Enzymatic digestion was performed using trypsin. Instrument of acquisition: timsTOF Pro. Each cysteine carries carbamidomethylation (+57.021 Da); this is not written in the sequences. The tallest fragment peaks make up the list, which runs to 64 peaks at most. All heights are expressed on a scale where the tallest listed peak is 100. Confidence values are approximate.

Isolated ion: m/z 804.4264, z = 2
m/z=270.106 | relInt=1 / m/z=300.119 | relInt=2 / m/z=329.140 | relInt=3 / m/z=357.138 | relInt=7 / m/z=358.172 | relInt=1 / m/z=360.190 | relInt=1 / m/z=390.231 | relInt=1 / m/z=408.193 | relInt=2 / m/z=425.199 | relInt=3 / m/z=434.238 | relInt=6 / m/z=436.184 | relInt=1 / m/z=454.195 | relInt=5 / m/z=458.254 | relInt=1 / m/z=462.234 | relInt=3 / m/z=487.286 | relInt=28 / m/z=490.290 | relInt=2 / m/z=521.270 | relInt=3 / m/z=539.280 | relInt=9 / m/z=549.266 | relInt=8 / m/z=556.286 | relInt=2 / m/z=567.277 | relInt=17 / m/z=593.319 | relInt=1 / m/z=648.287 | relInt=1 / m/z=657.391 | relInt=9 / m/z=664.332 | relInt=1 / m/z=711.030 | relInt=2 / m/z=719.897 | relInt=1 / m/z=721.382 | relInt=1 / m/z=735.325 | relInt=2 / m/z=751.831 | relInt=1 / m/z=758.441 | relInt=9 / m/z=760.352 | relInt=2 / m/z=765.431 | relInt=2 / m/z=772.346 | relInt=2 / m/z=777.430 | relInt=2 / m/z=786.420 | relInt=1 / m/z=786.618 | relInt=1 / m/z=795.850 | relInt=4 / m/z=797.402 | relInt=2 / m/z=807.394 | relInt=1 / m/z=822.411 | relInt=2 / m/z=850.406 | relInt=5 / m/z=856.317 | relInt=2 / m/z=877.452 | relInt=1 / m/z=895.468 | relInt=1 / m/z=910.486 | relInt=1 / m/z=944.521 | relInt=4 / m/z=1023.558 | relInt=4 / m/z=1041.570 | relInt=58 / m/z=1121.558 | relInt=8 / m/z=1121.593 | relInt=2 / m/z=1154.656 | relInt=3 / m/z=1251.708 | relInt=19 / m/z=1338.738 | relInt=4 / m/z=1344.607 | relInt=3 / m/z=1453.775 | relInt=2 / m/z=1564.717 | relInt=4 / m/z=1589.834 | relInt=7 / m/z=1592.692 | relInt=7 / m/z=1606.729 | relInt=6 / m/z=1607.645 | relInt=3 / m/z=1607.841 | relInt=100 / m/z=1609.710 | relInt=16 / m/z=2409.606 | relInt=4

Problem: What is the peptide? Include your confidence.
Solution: GPDSPIPWTGLPGSVK 99%

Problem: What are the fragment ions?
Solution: 270.106 (b3), 300.119 (internal-PDS), 357.138 (b4), 390.231 (y4), 436.184 (b5-H2O), 454.195 (b5), 487.286 (y5), 539.280 (a6), 549.266 (b6-H2O), 567.277 (b6), 657.391 (y7), 664.332 (b7), 758.441 (y8), 822.411 (a8), 850.406 (b8), 944.521 (y9), 1023.558 (y10-H2O), 1041.570 (y10), 1121.558 (b11), 1154.656 (y11), 1251.708 (y12), 1338.738 (y13), 1453.775 (y14), 1607.841 (p)